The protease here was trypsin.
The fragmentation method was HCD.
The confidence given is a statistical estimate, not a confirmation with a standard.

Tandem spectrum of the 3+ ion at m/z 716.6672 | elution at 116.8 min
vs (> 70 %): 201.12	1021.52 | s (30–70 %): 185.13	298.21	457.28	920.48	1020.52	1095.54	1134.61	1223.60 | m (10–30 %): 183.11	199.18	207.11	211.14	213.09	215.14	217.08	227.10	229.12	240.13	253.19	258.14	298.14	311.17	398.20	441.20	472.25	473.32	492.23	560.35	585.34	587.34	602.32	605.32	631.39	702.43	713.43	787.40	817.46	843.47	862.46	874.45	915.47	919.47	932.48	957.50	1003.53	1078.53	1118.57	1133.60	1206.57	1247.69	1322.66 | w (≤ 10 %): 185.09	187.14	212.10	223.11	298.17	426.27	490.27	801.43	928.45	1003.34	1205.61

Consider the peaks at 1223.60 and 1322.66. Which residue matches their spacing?
They sit 99.06 apart, and that matches valine (V) (residue mass 99.07).

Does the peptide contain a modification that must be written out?
Yes, the peptide has oxidation on M7.

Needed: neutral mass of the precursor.
2146.980 Da, obtained as 3 × (m/z − 1.00728).

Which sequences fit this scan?
DLSESFM(ox)VQYDDAASIGKR 99%

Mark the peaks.
m/z 201.12: a(2)
m/z 1095.54: y(10)
m/z 1223.60: y(11)
m/z 932.48: y(9)
m/z 817.46: y(8)
m/z 1322.66: y(12)
m/z 258.14: int(SIG)
m/z 229.12: b(2)
m/z 560.35: y(5)
m/z 702.43: y(7)
m/z 1206.57: y(11)-NH3
m/z 240.13: int(SIG-H2O)
m/z 631.39: y(6)
m/z 473.32: y(4)
m/z 298.14: b(3)-H2O
Likely also present: KLVMAGSNNYLGLTNDPNVK, 3+, precursor 716.71. Ions: y(4) 457.28, y(7) 787.40, b(8) 801.43, b(9) 915.47, y(9) 957.50, b(10) 1078.53